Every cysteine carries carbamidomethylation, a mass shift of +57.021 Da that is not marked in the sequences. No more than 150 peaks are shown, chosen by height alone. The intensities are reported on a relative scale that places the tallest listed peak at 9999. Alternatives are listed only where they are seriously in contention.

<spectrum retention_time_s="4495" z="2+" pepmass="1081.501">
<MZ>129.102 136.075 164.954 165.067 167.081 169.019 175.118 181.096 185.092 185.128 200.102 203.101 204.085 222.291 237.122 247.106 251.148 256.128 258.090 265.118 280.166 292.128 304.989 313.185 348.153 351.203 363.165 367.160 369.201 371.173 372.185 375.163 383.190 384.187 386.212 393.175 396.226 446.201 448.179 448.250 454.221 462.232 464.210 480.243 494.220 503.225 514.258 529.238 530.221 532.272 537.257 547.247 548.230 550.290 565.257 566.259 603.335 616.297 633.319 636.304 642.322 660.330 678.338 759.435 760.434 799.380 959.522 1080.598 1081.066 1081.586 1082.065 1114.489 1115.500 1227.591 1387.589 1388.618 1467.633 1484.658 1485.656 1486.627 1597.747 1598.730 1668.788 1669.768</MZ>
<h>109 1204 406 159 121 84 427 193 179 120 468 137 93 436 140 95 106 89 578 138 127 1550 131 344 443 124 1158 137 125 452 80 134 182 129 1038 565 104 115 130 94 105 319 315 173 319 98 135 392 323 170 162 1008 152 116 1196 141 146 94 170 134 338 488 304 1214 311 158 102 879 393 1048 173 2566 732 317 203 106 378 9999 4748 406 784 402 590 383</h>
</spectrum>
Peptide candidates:
1. TTYQALPCLPSMYSYPNR (prob. 99%)
Mods: only the fixed ones; Matched intensity: 75%; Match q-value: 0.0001; Source protein: Coatomer subunit alpha (Copa, Q8CIE6); Organism: Mus musculus; Observed mass: 2160.987 Da; Order not shown by the fragments: Y3-Q4, P10-M12, S14-Y15, P16-N17
Annotation: 1484.658 y12+, 1485.656 y12+ M+1, 1114.489 y9+, 292.128 int(YQ), 136.075 immonium Y, 565.257 b5+, 363.165 int(YQA), 386.212 y3+, 547.247 b5-H2O+, 1597.747 y13+, 1115.500 y9+ M+1, 1668.788 y14+, 258.090 int(PC), 393.175 int(TYQ), 660.330 b6-H2O+, 200.102 int(QA), 371.173 int(LPC), 348.153 b3-H2O+, 175.118 y1+, 1467.633 y12-NH3+, 313.185 int(QAL), 494.220 b4+, 1227.591 y10+, 464.210 int(TYQA), 678.338 b6+, 1387.589 y11+, 185.092 b2-H2O+, 799.380 y6+, 548.230 b5-NH3+, 566.259 b5+ M+1, 237.122 int(TY-CO), 265.118 int(TY), 203.101 b2+, 375.163 int(YPN), 636.304 y5+, 185.128 int(AL), 247.106 int(TY-H2O)

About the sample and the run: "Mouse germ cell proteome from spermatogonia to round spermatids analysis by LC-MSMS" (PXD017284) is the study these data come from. The sample material stems from Mus musculus. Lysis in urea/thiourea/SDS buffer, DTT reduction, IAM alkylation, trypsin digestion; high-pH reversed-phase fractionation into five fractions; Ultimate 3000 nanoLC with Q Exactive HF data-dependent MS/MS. Recorded for this sample: material: male germ cells; fraction: fraction 5. Proteins were subjected to digestion with trypsin. Instrument and fragmentation method: Q Exactive HF, HCD.